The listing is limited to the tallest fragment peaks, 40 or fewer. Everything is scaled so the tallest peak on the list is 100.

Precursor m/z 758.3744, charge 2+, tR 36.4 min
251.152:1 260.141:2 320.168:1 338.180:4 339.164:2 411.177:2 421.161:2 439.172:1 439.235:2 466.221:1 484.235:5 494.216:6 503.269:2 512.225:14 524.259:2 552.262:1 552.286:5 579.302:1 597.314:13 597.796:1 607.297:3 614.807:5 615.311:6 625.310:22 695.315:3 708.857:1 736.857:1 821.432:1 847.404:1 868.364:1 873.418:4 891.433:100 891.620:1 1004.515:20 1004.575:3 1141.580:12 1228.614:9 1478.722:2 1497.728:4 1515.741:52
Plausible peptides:
#1 TWSHLPVC(cam)TSATR, probability 90%
Protein: Hemopexin (hpxb, A0A8D0ARE1)
Protein positions: 195-207
Fragment annotation:
695.315 y6
891.433 y8
1004.515 y9
1141.580 y10
1228.614 y11
614.807 y11^2
512.225 b4
625.310 b5
821.432 b7
873.418 y8-H2O
494.216 b4-H2O
607.297 b5-H2O
260.141 a2
597.314 a5
1515.741 p
251.152 internal HL
338.180 internal SHL
411.177 internal WSH
524.259 internal WSHL
615.311 y11^2 13C

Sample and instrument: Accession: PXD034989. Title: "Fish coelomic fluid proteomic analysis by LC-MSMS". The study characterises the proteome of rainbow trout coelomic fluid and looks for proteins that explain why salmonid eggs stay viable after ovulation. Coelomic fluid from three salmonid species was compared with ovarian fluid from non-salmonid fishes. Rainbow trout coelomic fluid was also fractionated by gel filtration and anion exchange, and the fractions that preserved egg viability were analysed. Enzyme: trypsin. Data acquired on timsTOF Pro.